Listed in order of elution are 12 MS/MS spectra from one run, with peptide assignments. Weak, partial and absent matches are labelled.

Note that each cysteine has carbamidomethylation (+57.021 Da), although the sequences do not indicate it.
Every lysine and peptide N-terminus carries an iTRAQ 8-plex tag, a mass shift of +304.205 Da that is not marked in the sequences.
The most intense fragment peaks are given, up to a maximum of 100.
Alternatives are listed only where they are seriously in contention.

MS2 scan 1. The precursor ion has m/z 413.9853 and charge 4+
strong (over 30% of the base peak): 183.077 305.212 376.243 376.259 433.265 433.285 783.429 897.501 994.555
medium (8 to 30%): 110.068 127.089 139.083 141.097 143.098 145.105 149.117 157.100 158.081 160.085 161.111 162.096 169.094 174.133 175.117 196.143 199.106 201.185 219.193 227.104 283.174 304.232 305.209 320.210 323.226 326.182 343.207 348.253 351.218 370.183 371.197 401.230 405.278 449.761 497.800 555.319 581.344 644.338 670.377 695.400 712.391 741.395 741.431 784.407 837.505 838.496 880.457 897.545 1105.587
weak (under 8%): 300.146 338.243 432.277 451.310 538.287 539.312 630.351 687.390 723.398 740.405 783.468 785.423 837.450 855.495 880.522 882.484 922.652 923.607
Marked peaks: 175.117 [y1 +R]; 343.207 [y3 +PA]; 897.501 [y8]; 994.555 [y9 +P]; 376.243 [b1 +A]; 433.265 [b2 +G]; 326.182 [y3-NH3]; 581.344 [y5-NH3]; 712.391 [y6-NH3]; 783.429 [y7-NH3]; 880.457 [y8-NH3]; 1105.587 [y10-H2O]; 348.253 [a1]; 405.278 [a2]; 305.209 [tag ion]
First choice: AGPEPPAMVRPAR - likely

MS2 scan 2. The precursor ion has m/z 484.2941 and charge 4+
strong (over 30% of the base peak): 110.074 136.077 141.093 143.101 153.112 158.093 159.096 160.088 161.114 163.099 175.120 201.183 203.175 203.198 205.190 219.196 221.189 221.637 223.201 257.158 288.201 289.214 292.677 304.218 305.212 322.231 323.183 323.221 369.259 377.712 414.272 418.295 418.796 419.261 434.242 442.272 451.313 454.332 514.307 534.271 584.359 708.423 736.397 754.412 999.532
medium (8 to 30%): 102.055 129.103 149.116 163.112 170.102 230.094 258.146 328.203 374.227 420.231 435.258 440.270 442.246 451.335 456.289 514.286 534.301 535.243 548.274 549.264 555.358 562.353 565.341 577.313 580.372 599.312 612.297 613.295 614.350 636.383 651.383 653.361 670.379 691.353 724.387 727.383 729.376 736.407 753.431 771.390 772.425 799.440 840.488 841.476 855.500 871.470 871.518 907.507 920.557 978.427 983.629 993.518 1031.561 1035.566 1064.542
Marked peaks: no ion series assigned
First choice: not identified

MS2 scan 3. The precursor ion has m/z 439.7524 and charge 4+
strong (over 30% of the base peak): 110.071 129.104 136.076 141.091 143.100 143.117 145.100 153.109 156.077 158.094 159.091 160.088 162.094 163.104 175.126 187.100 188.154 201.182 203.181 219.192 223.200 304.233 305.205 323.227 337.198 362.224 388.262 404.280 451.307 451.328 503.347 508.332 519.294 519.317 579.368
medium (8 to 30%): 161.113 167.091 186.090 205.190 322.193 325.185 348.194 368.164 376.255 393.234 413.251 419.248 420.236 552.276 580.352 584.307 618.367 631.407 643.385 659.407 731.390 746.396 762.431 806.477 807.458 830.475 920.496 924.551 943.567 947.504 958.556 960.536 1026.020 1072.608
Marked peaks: no ion series assigned
First choice: no confident match

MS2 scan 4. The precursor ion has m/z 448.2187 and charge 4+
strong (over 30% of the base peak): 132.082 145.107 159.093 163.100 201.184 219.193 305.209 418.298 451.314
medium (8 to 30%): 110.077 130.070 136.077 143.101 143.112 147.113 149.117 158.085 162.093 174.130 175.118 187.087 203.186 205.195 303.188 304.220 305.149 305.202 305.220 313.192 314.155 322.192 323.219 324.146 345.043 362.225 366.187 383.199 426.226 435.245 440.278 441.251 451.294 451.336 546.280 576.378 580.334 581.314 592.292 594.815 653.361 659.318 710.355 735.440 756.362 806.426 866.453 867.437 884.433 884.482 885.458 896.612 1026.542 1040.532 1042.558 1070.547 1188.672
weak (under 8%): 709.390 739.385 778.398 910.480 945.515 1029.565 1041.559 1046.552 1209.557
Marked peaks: no ion series assigned
First choice: none found

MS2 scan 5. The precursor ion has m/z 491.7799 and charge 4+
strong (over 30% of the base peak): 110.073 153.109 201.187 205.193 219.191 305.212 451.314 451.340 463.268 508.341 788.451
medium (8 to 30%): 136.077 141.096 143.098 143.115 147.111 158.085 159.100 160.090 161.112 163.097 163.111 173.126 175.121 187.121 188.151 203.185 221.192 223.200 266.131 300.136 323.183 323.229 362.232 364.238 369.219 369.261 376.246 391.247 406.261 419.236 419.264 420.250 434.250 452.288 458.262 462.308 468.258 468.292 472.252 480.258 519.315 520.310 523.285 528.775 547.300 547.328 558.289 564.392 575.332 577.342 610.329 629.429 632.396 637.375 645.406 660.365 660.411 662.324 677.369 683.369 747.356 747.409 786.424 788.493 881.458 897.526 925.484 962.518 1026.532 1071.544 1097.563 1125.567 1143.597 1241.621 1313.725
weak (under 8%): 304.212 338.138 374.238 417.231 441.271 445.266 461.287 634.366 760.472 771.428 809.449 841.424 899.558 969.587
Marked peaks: 451.314 [y1 +K]; 564.392 [y2 +I]; 520.310 [y7++]; 419.264 [b1 +N]; 660.411 [b3 +QL]; 788.451 [b4 +Q]; 463.268 [b5++ +H]; 528.775 [b6++ +M]; 1143.597 [b7 +S]; 771.428 [b4-NH3]; 1125.567 [b7-H2O]; 519.315 [a2]; 632.396 [a3]; 110.073 [imm. H]; 305.212 [tag ion]
First choice: NQLQHMSVASIK - toss-up

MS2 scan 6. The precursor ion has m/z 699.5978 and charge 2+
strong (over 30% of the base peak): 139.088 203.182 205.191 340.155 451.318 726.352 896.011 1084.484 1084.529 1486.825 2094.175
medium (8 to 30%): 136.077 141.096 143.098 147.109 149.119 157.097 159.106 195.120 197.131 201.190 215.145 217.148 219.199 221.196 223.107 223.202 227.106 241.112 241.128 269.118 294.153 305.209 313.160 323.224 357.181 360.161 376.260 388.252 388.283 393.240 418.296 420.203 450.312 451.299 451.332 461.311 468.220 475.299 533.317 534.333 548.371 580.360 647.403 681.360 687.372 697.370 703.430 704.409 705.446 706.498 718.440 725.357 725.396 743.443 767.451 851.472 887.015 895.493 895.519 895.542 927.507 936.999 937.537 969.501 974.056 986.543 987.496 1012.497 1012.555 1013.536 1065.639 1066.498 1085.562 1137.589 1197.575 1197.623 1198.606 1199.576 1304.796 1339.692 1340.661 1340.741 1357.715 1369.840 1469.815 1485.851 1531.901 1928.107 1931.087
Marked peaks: no ion series assigned
First choice: no reliable match

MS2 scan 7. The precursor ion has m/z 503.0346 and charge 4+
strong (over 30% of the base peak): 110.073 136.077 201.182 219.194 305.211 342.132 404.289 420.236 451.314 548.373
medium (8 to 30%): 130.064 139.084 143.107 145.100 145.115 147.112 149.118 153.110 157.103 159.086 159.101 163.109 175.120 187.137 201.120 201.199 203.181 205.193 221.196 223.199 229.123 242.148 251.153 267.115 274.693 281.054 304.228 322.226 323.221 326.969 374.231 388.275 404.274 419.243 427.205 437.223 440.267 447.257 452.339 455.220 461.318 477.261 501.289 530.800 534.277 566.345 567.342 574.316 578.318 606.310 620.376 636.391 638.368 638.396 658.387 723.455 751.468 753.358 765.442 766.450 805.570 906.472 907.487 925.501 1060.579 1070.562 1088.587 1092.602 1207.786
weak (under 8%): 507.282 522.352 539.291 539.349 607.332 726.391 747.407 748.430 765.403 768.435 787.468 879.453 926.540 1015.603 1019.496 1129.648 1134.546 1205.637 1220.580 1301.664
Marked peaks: 451.314 [y1 +K]; 522.352 [y2 +A]; 636.391 [y3 +N]; 765.442 [y4 +E]; 420.236 [b1 +D]; 606.310 [b2 +W]; 578.318 [a2]; 110.073 [imm. H]; 305.211 [tag ion]
First choice: DWFQLLHENAK - likely

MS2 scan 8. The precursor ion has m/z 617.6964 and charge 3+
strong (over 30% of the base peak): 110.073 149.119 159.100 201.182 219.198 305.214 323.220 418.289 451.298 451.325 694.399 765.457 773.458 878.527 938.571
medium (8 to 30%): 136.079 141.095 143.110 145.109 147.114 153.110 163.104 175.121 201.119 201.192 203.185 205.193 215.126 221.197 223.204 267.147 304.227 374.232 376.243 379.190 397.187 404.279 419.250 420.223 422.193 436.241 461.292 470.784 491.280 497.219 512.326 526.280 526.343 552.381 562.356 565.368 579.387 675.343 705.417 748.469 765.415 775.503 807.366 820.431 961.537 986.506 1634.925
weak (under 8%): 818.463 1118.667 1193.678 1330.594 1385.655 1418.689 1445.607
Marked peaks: 451.325 [y1 +K]; 579.387 [y2 +Q]; 773.458 [y4 +GH]; 418.289 [b1 +L]; 565.368 [b2 +F]; 694.399 [b3 +E]; 765.457 [b4 +A]; 878.527 [b5 +L]; 562.356 [y2-NH3]; 110.073 [imm. H]; 305.214 [tag ion]
First choice: LFEALTVGHQK - likely

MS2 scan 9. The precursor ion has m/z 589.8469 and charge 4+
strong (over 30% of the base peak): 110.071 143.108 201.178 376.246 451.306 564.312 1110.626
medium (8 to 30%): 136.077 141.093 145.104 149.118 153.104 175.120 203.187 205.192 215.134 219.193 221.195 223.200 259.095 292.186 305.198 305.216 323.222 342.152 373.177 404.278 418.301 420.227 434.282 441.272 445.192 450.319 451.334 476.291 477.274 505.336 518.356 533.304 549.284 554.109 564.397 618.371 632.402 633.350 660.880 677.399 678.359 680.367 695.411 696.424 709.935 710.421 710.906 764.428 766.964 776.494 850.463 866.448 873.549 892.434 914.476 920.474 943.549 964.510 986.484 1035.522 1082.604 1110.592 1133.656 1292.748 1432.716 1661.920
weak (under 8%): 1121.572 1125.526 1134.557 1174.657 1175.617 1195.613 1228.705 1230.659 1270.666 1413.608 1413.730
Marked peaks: 564.397 [y2 +LK]; 549.284 [b2 +ED]; 1110.626 [b4 +EK]; 660.880 [b6++ +PL]; 710.421 [b7++ +V]; 766.964 [b8++ +L]; 305.216 [tag ion]
First choice: EDEKPLVLEMLK - toss-up

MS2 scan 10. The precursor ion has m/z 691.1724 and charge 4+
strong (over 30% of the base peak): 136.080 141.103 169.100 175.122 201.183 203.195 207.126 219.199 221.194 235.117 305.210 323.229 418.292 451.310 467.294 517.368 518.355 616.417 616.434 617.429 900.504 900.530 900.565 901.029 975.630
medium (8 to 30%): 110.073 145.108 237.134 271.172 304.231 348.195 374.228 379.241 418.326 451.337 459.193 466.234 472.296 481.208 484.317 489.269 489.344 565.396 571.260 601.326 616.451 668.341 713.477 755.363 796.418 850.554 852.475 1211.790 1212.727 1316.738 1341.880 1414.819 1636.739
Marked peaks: 175.122 [y1 +R]; 484.317 [y4 +PVL]; 975.630 [y9]; 1341.880 [y12 +LPR]; 418.292 [b1 +L]; 517.368 [b2 +V]; 616.434 [b3 +V]; 713.477 [b4 +P]; 850.554 [b5 +H]; 271.172 [y2-NH3]; 467.294 [y4-NH3]; 110.073 [imm. H]
First choice: LVVPHLPACELPRPLPALPVLR - very likely
Molecular formula: C122[13C]7H217N34[15N]O29S | Precursor mass error: +3.5 ppm | Residues whose order the peaks leave open: L6-E10, L11-R13, P14-L18, P19-L21

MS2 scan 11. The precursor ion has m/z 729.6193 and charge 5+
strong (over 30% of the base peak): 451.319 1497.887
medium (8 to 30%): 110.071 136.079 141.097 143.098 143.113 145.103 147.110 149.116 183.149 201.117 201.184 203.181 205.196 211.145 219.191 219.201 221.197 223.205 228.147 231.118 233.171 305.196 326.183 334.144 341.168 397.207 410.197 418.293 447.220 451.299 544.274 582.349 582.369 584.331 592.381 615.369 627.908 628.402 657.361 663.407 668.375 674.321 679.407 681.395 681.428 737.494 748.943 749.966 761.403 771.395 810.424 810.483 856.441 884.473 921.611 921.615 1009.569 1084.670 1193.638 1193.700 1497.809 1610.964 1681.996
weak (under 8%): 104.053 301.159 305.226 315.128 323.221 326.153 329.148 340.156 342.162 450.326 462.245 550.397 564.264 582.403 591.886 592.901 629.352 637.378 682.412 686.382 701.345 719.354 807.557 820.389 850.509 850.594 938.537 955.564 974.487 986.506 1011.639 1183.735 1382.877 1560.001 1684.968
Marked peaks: 451.319 [y1 +K]; 582.349 [y2 +M]; 681.428 [y3 +V]; 810.483 [y4 +E]; 938.537 [y5 +Q]; 1009.569 [y6 +A]; 1193.700 [y8 +LA]; 850.594 [b2 +KL]; 592.381 [b5++ +AYV]; 627.908 [b6++ +A]; 1382.877 [b8 +AG]; 1497.887 [b9 +D]; 1610.964 [b10 +L]; 1681.996 [b11 +A]; 315.128 [internal-AAGD]; 329.148 [internal-AQE]; 397.207 [internal-DLAP]; 104.053 [imm. M]
First choice: KLAYVAAGDLAPINAFIGGLAAQEVMK - near certain
Molecular formula: C146[13C]21H275N40[15N]3O44S | Precursor mass error: -9.3 ppm | Residues whose order the peaks leave open: K1-L2, A3-V5, A7-G8, P12-G19, L20-A21

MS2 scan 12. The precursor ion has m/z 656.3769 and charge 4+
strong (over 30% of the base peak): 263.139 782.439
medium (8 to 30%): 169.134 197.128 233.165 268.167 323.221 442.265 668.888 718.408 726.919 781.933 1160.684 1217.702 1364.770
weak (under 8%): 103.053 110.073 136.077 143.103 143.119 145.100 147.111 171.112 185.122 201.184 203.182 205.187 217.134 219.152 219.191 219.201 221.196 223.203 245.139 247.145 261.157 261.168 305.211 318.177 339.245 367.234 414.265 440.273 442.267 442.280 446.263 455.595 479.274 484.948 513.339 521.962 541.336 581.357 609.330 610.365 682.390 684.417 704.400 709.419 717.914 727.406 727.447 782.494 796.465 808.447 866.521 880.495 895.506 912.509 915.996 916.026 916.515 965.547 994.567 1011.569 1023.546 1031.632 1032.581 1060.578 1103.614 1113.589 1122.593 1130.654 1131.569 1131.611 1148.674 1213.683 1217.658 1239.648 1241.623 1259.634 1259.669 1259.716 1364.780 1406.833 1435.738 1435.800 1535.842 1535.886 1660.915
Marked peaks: no ion series assigned
First choice: no confident match

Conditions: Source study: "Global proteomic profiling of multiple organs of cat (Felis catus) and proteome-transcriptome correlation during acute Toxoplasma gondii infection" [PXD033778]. Species: Felis catus. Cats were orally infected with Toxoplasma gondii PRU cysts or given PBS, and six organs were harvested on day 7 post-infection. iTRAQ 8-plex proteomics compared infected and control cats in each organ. Experimental condition: time: 7 days post-infection. The proteins were cleaved with trypsin. Instrument | TripleTOF 5600.